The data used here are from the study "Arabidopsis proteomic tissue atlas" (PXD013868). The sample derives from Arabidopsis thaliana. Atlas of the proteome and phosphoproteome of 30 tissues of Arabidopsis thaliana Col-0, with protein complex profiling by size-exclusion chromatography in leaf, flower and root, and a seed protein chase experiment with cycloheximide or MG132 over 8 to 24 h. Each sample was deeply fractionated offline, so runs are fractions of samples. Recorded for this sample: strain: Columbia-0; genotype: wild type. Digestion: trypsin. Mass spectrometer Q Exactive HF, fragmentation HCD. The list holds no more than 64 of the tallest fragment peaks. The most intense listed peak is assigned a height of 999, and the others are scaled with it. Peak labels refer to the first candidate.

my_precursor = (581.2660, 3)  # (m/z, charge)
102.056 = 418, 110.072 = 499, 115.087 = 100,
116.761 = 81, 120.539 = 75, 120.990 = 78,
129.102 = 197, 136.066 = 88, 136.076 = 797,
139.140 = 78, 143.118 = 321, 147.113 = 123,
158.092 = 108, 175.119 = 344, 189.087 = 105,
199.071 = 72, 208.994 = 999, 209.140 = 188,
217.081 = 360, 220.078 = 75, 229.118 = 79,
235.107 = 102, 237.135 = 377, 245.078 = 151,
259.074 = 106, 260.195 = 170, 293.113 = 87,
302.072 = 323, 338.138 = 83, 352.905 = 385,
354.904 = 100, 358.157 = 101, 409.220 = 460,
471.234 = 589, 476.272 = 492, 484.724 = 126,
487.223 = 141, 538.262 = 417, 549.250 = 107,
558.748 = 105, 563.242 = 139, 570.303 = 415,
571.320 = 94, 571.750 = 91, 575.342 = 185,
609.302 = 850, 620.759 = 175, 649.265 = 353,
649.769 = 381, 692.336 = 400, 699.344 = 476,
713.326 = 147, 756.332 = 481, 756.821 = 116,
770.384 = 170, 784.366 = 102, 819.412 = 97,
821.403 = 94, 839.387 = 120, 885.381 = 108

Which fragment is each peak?
immonium E 102.056, immonium H 110.072, immonium Y 136.076, y(1)-NH3 158.092, y(1) 175.119, int. SE-CO 189.087, int. SE-H2O 199.071, a(2) 209.140, int. SE 217.081, int. VE 229.118, int. YA 235.107, b(2) 237.135, int. EY 293.113, y(3) 409.220, b(4) 471.234, b(9)-H2O²⁺ 484.724, y(4) 538.262, b(5) 570.303, y(5) 609.302, y(6)-CH4SO 692.336, b(6) 699.344, y(6) 756.332, b(7) 770.384, y(7) 885.381

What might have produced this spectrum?
HVYAVEASEM[Oxidation]AEYAR
Assignment confidence: very strong, 99%

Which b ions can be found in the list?
b2, b4, b5, b6 and b7.

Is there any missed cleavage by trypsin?
No missed cleavages.

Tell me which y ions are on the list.
y1, y3, y4, y5, y6 and y7.